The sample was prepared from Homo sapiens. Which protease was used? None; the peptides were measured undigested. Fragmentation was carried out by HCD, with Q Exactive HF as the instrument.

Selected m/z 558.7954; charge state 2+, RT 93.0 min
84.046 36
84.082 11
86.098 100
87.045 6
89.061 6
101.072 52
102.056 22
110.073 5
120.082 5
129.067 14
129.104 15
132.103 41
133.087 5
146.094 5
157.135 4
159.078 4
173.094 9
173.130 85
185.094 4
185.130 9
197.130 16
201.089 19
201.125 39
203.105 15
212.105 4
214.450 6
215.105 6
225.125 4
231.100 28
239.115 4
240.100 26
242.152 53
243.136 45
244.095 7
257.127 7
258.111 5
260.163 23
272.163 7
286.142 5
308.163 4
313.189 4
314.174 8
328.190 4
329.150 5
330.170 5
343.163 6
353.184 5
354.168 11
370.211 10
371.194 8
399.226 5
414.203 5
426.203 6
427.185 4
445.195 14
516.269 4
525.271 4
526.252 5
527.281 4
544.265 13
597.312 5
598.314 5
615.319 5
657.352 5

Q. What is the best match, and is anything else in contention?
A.
* TEVDVIAEQL | 90%

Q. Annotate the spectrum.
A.
ion	m/z
immonium E-H2O	84.046
immonium L/I	86.098
immonium Q	101.072
immonium E	102.056
y1	132.103
a2	203.105
b2	231.100
y2-H2O	242.152
y2-NH3	243.136
y2	260.163
internal-VDV	314.174
internal-DVI	328.190
internal-AEQ	329.150
b3	330.170
y3-H2O	371.194
internal-DVIA	399.226
b4-H2O	427.185
b4	445.195
a5	516.269
b5-H2O	526.252
b5	544.265
b6	657.352

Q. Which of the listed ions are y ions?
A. y1 and y2.

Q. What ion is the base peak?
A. Ion: immonium L/I. m/z: 86.098. Corresponds to the immonium ion of leucine or isoleucine.

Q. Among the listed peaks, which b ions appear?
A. b2, b3, b4, b5 and b6.